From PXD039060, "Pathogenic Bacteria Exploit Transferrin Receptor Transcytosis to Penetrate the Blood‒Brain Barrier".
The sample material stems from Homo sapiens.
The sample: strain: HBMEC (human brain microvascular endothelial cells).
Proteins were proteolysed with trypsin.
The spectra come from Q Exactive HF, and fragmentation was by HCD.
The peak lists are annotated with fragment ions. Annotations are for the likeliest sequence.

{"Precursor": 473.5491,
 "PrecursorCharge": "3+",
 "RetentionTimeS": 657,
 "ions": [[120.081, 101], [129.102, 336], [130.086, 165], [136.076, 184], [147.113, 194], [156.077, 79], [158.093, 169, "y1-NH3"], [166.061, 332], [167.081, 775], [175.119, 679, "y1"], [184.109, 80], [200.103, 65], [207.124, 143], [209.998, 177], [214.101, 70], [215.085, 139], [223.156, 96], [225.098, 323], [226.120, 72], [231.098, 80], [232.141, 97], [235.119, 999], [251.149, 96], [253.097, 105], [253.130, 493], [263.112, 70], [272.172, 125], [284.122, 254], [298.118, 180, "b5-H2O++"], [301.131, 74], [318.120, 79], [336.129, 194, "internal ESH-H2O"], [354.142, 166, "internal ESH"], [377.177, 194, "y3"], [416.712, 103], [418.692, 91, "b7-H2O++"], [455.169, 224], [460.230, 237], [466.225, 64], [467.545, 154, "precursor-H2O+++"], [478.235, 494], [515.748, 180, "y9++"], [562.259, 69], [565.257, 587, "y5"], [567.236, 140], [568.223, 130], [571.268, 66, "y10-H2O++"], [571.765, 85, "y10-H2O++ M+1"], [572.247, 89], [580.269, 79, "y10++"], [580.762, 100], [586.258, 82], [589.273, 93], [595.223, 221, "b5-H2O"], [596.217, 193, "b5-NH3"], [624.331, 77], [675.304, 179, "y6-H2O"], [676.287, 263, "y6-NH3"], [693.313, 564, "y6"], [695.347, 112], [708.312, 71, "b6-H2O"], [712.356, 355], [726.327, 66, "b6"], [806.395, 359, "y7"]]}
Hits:
1) QMESHIQSTSDR - 99%
Molecular formula: C55H91N19O23S
Calculated mass: 1417.6256 Da
Intensity explained: 37%
Cleavages seen: 7 of 11
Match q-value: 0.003
Species: Homo sapiens
Cleavage: one end was not made by the enzyme
Order not fixed by the main ion series: Q1-M2, S4-H5, S8-T9, S10-D11